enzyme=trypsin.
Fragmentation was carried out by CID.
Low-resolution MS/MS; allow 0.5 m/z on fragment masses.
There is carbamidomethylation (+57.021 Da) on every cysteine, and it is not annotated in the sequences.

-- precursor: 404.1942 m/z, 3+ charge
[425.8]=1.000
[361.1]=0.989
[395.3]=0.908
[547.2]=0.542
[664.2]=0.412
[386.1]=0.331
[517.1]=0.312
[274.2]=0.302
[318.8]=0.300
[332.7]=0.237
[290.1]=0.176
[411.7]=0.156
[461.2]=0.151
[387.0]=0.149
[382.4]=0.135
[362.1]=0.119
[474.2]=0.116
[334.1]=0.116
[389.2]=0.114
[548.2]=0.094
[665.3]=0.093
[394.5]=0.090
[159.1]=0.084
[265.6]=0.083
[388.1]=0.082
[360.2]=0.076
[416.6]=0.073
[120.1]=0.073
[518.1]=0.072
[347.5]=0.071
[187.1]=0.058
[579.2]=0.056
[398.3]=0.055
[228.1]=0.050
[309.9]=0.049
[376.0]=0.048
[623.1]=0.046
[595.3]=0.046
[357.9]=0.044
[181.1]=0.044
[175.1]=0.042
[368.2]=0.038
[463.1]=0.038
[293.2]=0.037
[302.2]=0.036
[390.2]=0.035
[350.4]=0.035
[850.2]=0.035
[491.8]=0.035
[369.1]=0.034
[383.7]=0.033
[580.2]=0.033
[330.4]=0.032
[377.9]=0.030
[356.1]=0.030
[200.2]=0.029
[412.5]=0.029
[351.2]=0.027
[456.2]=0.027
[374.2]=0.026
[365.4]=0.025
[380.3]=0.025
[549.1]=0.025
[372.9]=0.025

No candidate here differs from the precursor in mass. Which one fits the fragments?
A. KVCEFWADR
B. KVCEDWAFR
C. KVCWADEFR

Which one? A, KVCEFWADR.

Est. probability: 99%
Annotated peaks: 120.1 is F immonium, 159.1 is W immonium, 175.1 is y1, 181.1 is y3++, 200.2 is a2, 228.1 is b2, 265.6 is y4-NH3++ or y4-H2O++, 274.2 is y4++, 290.1 is y2, 332.7 is b5++, 360.2 is a3, 361.1 is y3, 362.1 is y3 M+1, 425.8 is b6++, 461.2 is b7++, 517.1 is b4, 518.1 is b4 M+1, 547.2 is y4, 548.2 is y4 M+1, 664.2 is b5, 665.3 is b5 M+1, 850.2 is b6